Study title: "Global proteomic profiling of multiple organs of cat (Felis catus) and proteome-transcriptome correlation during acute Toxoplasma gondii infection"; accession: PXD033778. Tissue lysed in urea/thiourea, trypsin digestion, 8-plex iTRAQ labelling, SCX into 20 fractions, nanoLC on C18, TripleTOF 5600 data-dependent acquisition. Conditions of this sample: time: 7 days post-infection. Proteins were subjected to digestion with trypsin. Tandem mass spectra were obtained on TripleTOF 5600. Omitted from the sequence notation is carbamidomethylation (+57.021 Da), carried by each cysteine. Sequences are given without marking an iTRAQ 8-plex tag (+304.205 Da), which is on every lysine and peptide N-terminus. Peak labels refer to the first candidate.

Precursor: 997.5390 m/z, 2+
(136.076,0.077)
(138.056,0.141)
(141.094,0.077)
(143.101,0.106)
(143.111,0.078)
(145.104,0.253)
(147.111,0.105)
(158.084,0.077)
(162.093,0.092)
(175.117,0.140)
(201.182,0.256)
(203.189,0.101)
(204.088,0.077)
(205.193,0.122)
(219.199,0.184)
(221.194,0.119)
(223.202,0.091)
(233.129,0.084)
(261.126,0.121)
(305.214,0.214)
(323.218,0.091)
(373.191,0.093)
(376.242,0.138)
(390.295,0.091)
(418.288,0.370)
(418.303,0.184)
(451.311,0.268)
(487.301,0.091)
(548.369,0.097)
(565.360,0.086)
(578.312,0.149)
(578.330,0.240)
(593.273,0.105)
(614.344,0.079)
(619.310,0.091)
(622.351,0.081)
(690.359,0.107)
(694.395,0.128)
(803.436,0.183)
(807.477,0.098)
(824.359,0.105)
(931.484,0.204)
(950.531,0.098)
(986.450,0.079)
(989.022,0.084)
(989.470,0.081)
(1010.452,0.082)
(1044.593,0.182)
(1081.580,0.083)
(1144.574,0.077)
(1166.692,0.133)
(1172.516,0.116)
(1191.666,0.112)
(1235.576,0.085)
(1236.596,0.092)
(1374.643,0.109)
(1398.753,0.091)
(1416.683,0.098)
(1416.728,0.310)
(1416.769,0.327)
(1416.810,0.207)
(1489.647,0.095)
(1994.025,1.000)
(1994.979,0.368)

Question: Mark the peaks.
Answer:
175.117  y1
619.310  y6
690.359  y7
931.484  y9
1044.593  y10
1416.769  y13
418.303  b1
578.330  b2
803.436  b4
1191.666  b7
1398.753  y13-18
390.295  a1
989.022  parent-17^2+
373.191  internal PQF
305.214  cleaved tag

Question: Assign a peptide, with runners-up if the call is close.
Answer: LCPQFLQLASANTAR
Confidence in the match: confident

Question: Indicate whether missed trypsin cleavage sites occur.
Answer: The peptide contains none.

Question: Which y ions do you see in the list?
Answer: y1, y6, y7, y9, y10 and y13.

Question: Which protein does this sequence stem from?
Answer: STAM binding protein (STAMBP, A0ABI7XGZ9), residues 334 to 348.